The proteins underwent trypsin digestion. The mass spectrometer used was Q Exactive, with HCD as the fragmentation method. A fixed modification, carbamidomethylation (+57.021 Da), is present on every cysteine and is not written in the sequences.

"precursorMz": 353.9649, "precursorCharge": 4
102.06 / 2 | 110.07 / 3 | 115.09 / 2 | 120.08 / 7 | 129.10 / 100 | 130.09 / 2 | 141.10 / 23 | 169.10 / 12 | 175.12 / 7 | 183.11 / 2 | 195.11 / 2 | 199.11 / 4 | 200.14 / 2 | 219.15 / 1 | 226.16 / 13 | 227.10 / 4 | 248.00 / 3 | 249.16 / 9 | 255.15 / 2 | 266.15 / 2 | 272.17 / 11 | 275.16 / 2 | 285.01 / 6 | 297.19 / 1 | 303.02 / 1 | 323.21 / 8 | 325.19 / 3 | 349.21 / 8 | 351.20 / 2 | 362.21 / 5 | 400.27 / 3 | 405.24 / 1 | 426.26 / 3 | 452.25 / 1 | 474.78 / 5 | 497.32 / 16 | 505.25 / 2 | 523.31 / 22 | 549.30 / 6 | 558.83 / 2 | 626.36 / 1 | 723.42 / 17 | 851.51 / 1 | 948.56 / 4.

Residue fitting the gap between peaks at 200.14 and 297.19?
Gap: 97.05 | Match: proline (P) | Residue mass: 97.05

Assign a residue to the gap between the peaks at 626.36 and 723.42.
The step is 97.06; proline (P) has residue mass 97.05 and matches it.

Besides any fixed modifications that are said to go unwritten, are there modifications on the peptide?
No, none to report.

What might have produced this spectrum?
AKPAPPKPEPRPK [0.99]

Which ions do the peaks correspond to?
imm. E at 102.06; y1-H2O at 129.10; y1-NH3 at 130.09; b2-NH3 at 183.11; b2 at 200.14; y2-H2O at 226.16; y4 2+ at 249.16; int PAP at 266.15; b3 at 297.19; int PPK at 323.21; y9 3+ at 349.21; b4-NH3 at 351.20; y6 2+ at 362.21; y3 at 400.27; y11 3+ at 405.24; y7 2+ at 426.26; int PKPE at 452.25; y8 2+ at 474.78; y4 at 497.32; y9 2+ at 523.31; int PPKPE at 549.30; y10 2+ at 558.83; y5 at 626.36; y6 at 723.42; y7 at 851.51; y8 at 948.56

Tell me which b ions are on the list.
b2 and b3.